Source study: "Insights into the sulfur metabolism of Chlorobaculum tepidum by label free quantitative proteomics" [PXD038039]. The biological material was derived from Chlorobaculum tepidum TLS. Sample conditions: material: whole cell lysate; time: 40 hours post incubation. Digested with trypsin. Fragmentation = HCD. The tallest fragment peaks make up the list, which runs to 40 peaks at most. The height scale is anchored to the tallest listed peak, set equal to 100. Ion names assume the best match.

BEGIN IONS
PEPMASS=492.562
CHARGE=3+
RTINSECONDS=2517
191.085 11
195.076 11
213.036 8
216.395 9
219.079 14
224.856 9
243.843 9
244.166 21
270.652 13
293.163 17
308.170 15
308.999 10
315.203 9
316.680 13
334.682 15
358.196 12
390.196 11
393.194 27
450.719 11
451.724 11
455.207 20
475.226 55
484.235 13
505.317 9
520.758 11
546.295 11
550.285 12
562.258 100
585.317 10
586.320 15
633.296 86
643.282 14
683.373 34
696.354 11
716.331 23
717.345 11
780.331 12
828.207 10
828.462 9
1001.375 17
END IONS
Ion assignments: 191.085 -> int M(+15.99)A-CO; 219.079 -> int M(+15.99)A; 308.170 -> b3; 455.207 -> b4; 475.226 -> y4; 550.285 -> b5-H2O; 562.258 -> y5; 633.296 -> y6; 696.354 -> b6; 716.331 -> y7-CH4SO; 780.331 -> y7
Candidates, best first:
  LGHM(+15.99)IQM(+15.99)ASGNER (prob. 0.99)
Chemical formula: C58H98N20O21S2; Protein: Riboflavin biosynthesis protein RibBA (ribBA, Q8KC35); Position in protein: 398-410; Observed mass: 1474.664 Da; Order taken from the database: L1-H3, I5-Q6, G10-R13